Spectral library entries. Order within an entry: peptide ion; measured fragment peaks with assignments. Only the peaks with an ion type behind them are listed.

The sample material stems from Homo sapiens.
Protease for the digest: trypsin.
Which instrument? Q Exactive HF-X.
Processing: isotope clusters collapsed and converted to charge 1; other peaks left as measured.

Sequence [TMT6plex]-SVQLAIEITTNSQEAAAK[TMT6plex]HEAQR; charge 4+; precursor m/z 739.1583
[
728.452:10000 [b5]
657.415:6411 [b4]
544.331:6265 [b3]
230.171:6064 [cleaved tag]
1870.961:3052 [y15]
970.580:2729 [b7]
841.536:2227 [b6]
1769.911:2166 [y14]
1210.688:1885 [y9]
1668.865:1877 [y13]
175.119:1643 [y1]
1554.821:1630 [y12]
1339.731:1432 [y10]
102.055:1279 [Imm-E]
416.271:1212 [b2]
215.140:1152 [internal IT]
1984.046:1133 [y16]
243.135:1099 [internal IE]
1139.650:1065 [y8]
374.215:1006 [y3]
2113.087:971 [y17]
110.071:898 [Imm-H]
1467.790:880 [y11]
1853.940:842 [y15-NH3]
1068.614:697 [y7]
1752.896:669 [y14-NH3]
640.318:667 [y5]
997.575:575 [y6]
197.129:560 [internal IT-H2O]
1651.841:523 [y13-NH3]
2095.071:506 [y17-H2O]
101.071:498 [Imm-Q]
]
Confidence: 99%

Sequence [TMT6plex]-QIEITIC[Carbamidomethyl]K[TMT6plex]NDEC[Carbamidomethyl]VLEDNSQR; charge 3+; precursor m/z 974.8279
[
2922.480:10000 [precursor]
230.171:4082 [cleaved tag]
504.254:3855 [y4]
358.230:3457 [b1]
600.357:2238 [b3]
1673.936:2042 [b10]
175.120:1827 [y1]
1249.550:1368 [y10]
1963.010:1357 [b12]
330.235:1251 [a1]
471.314:1240 [b2]
2419.233:1003 [b16]
619.281:938 [y5]
713.443:936 [b4]
2565.254:903 [y19]
814.491:815 [b5]
2062.080:714 [b13]
2452.169:659 [y18]
861.408:648 [y7]
1802.981:607 [b11]
1995.911:598 [y14]
2175.167:578 [b14]
2323.131:577 [y17]
1935.012:564 [a12]
2210.048:546 [y16]
1120.509:528 [y9]
1478.620:447 [y12]
487.228:432 [y4-NH3]
960.485:429 [y8]
1558.908:427 [b9]
2034.084:403 [a13]
443.319:401 [a2]
2304.210:398 [b15]
927.576:371 [b6]
748.325:362 [y6]
2108.998:352 [y15]
390.210:323 [y3]
158.093:313 [y1-NH3]
796.478:305 [b5-H2O]
572.363:281 [a3]
1444.865:278 [b8]
1835.882:271 [y13]
243.135:269 [internal IE]
286.152:266 [y2-NH3]
303.178:248 [y2]
]
Confidence: 99%

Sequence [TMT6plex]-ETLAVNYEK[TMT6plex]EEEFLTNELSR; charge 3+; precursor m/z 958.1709
[
2872.508:10000 [precursor]
230.171:4551 [cleaved tag]
644.384:1768 [b4]
175.120:1764 [y1]
359.214:1443 [b1]
573.346:1155 [b3]
460.262:1068 [b2]
743.453:989 [b5]
2041.060:896 [b13]
331.219:828 [a1]
136.076:768 [Imm-Y]
1723.912:737 [y12]
857.497:695 [b6]
375.236:684 [y3]
120.081:667 [Imm-F]
1764.950:596 [b11]
1635.906:536 [b10]
979.524:515 [y8]
2130.065:487 [y15]
1149.597:468 [b8]
1108.567:461 [y9]
1506.861:459 [b9]
1366.652:451 [y11]
1237.609:437 [y10]
2514.301:426 [y19]
719.371:415 [y6]
2154.148:398 [b14]
2229.133:392 [y16]
545.352:379 [a3]
158.093:364 [y1-NH3]
2016.017:358 [y14]
245.125:342 [y2-NH3]
2013.071:340 [a13]
102.055:329 [Imm-E]
832.456:308 [y7]
432.267:294 [a2]
2413.255:288 [y18]
2498.279:287 [b17]
216.099:278 [internal TN]
262.152:272 [y2]
215.140:261 [internal TL]
345.142:240 [internal TNE]
2369.239:232 [b16]
618.323:231 [y5]
112.087:227 [Imm-R-NH3]
]
Confidence: 99%